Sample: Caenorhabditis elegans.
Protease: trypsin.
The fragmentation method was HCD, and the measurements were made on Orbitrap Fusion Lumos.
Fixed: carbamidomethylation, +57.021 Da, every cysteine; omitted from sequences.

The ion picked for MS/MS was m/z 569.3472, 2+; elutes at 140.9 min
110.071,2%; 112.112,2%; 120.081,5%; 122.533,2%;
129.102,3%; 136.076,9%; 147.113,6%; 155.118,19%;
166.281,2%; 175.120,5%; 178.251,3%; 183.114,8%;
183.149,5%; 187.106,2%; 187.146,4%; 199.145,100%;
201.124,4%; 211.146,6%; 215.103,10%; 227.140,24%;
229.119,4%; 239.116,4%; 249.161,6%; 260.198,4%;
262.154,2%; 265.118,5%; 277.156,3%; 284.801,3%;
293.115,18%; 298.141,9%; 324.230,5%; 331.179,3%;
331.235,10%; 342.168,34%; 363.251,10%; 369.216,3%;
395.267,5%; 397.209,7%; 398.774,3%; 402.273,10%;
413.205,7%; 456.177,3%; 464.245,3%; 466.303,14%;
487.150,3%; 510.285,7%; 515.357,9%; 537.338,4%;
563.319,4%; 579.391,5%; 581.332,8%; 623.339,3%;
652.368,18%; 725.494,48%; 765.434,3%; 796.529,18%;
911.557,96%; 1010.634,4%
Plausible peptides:
#1 (+26)-TVDAPILAAIK, probability 0.80
Neutral mass: 1136.680 Da
Fragment assignments:
* 129.102 = y1-H2O
* 147.113 = y1
* 183.149 = PI-CO internal
* 199.145 = a2
* 211.146 = PI internal
* 215.103 = VD internal
* 227.140 = b2
* 260.198 = y2
* 324.230 = PIL internal
* 331.235 = y3
* 342.168 = b3
* 363.251 = y7^2
* 395.267 = APIL internal
* 397.209 = DAPI internal
* 398.774 = y8^2
* 402.273 = y4
* 413.205 = b4
* 466.303 = PILAA internal
* 515.357 = y5
* 579.391 = PILAAI internal
* 623.339 = b6
* 725.494 = y7
* 796.529 = y8
* 911.557 = y9
* 1010.634 = y10